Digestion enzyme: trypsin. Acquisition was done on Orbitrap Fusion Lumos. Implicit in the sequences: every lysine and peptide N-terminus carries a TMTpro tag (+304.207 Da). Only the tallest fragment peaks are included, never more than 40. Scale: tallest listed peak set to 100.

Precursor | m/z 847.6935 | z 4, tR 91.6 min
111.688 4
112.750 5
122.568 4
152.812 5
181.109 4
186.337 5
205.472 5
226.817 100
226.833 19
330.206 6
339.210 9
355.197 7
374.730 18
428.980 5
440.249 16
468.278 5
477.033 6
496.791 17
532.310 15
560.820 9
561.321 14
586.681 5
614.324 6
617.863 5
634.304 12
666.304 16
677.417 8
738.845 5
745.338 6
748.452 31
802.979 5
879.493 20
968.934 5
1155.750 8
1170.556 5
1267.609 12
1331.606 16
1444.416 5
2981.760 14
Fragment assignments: 614.324 (y6-CH4SO), 634.304 (y12-CH4SO++), 666.304 (y12++), 677.417 (b4), 748.452 (b5), 879.493 (b6), 1170.556 (y11-CH4SO), 1267.609 (y12-CH4SO), 1331.606 (y12)
Assignment: TVTAAMLAGLGDALPVSALPPDGTWPM[Oxidation]GTTR, about even, 60%; or other, about even, 40%